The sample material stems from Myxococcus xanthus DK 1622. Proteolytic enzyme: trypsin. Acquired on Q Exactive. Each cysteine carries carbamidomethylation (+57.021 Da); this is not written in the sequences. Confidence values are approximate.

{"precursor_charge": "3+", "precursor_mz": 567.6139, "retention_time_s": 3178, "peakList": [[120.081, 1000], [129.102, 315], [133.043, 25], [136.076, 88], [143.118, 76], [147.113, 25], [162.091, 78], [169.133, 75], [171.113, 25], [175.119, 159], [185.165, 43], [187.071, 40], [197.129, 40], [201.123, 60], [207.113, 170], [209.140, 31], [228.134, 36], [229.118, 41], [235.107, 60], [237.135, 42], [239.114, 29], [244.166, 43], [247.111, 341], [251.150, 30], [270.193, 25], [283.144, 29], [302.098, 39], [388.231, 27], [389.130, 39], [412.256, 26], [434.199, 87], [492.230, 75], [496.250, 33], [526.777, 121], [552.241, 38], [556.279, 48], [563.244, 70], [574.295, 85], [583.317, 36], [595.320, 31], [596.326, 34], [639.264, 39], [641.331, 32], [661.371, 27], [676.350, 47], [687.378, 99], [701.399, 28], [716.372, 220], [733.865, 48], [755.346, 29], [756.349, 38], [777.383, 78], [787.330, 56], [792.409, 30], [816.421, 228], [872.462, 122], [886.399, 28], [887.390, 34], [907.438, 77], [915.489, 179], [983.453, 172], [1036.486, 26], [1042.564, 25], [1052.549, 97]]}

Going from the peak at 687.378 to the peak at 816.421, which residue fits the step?
The spacing of 129.043 matches glutamate (E), whose residue mass is 129.043.

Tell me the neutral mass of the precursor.
It comes to 1699.820 Da, via (m/z − 1.00728) × 3.

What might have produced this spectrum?
FSDGEIHVEIGENVR, high

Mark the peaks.
- y1+ +R, 175.119
- y3+ +NV, 388.231
- y5+ +GE, 574.295
- y6+ +I, 687.378
- y7+ +E, 816.421
- y8+ +V, 915.489
- y9+ +H, 1052.549
- y9++, 526.777
- y10++ +I, 583.317
- y12++ +GE, 676.350
- y13++ +D, 733.865
- y14++ +S, 777.383
- b2+ +FS, 235.107
- y5-H2O+, 556.279
- b8-H2O++, 434.199
- b14-NH3++, 755.346
- a2+, 207.113
- int(IG-CO), 143.118
- int(IG), 171.113
- int(GE), 187.071
- int(VE-CO), 201.123
- int(HV-CO), 209.140
- int(VE), 229.118
- int(HV), 237.135
- int(IH), 251.150
- int(DGE), 302.098
- int(SDGE), 389.130
- immonium F, 120.081
Likely also present: IRFPSDVGLGIKPVSHEGSDR, 4+, precursor 567.31. Ions: b2+ 270.193, y5+ 563.244, b6+ 716.372, y7+ 787.330, b8+ 872.462, y8+ 886.399, y9+ 983.453, b10+ 1042.564